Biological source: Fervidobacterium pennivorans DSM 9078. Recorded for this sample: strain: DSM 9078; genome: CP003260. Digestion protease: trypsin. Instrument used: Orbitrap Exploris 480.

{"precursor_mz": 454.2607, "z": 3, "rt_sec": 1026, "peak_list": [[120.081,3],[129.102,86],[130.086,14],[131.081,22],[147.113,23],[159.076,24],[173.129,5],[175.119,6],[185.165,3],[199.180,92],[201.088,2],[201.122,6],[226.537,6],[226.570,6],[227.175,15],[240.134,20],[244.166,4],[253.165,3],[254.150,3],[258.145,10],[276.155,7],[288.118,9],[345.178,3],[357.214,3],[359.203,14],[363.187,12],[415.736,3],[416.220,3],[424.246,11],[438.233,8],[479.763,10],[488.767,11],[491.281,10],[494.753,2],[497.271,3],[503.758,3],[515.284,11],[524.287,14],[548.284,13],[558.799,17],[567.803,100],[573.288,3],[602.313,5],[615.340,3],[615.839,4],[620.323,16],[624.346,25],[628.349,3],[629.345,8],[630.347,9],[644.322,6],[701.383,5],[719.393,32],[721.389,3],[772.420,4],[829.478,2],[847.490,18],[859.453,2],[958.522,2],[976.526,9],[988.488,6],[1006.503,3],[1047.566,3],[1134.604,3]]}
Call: IISAEKVEKSEK
Probability correct: 50%
Other possibilities: ILSAEKVEKSEK, 50%
The I/L forms fit the peaks equally well.
Observed mass: 1359.760 Da
Assignments, assuming the first:
y1	147.11
y2	276.16
y3	363.19
y4	491.28
y5	620.32
y6	719.39
y7	847.49
y7 2+	424.25
y8	976.53
y8 2+	488.77
y9	1047.57
y9 2+	524.29
y10	1134.60
y10 2+	567.80
y11 2+	624.35
b2	227.18
y1-H2O	129.10
y1-NH3	130.09
y2-H2O	258.15
y3-H2O	345.18
y5-H2O	602.31
y6-H2O	701.38
y7-H2O	829.48
y7-NH3 2+	415.74
y8-H2O	958.52
y8-H2O 2+	479.76
y9-H2O 2+	515.28
y10-H2O 2+	558.80
y11-H2O 2+	615.34
a2	199.18
internal-SA-CO	131.08
internal-SA	159.08
internal-IS-CO	173.13
internal-AE	201.09
internal-IS	201.12
internal-SAE	288.12
internal-EKV	357.21
y11-H2O 2+ 13C	615.84